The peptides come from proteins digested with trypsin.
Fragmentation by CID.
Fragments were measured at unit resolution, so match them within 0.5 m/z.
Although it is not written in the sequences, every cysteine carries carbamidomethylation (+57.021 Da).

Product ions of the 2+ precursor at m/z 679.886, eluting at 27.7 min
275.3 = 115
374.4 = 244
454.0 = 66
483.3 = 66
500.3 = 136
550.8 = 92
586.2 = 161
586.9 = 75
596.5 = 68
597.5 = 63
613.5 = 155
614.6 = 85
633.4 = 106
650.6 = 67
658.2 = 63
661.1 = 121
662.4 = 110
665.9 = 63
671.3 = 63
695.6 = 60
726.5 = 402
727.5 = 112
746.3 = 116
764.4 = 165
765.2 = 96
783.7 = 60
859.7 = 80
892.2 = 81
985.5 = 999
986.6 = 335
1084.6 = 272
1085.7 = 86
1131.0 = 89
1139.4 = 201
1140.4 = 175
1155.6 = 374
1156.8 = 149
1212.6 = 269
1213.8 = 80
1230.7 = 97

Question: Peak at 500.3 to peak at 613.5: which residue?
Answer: The residue matching the gap of 113.2 is leucine or isoleucine (L/I), residue mass 113.1.

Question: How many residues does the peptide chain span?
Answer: The peptide is 13 residues long.

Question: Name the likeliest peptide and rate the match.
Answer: {"RLTELIGSDVAGK": "secure"}

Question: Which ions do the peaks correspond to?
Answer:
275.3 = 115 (y3+)
374.4 = 244 (y4+)
454.0 = 66 (n/a)
483.3 = 66 (b4-NH3+)
500.3 = 136 (b4+)
550.8 = 92 (n/a)
586.2 = 161 (n/a)
586.9 = 75 (n/a)
596.5 = 68 (b5-NH3+)
597.5 = 63 (n/a)
613.5 = 155 (b5+)
614.6 = 85 (n/a)
633.4 = 106 (y7+)
650.6 = 67 (n/a)
658.2 = 63 (n/a)
661.1 = 121 (n/a)
662.4 = 110 (n/a)
665.9 = 63 (n/a)
671.3 = 63 (n/a)
695.6 = 60 (n/a)
726.5 = 402 (b6+)
727.5 = 112 (b6+ isotope)
746.3 = 116 (y8+)
764.4 = 165 (n/a)
765.2 = 96 (n/a)
783.7 = 60 (b7+)
859.7 = 80 (y9+)
892.2 = 81 (n/a)
985.5 = 999 (b9+)
986.6 = 335 (b9+ isotope)
1084.6 = 272 (b10+)
1085.7 = 86 (b10+ isotope)
1131.0 = 89 (n/a)
1139.4 = 201 (n/a)
1140.4 = 175 (n/a)
1155.6 = 374 (b11+)
1156.8 = 149 (b11+ isotope)
1212.6 = 269 (b12+)
1213.8 = 80 (b12+ isotope)
1230.7 = 97 (n/a)

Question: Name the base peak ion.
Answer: m/z 985.5 is labelled b9+, which refers to the first 9 residues (RLTELIGSD), charge 1+.

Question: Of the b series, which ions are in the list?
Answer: b4, b5, b6, b7, b9, b10, b11 and b12.

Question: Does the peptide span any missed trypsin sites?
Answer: The chain stayed uncut after R1, which makes 1.

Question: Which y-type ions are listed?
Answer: y3, y4, y7, y8 and y9.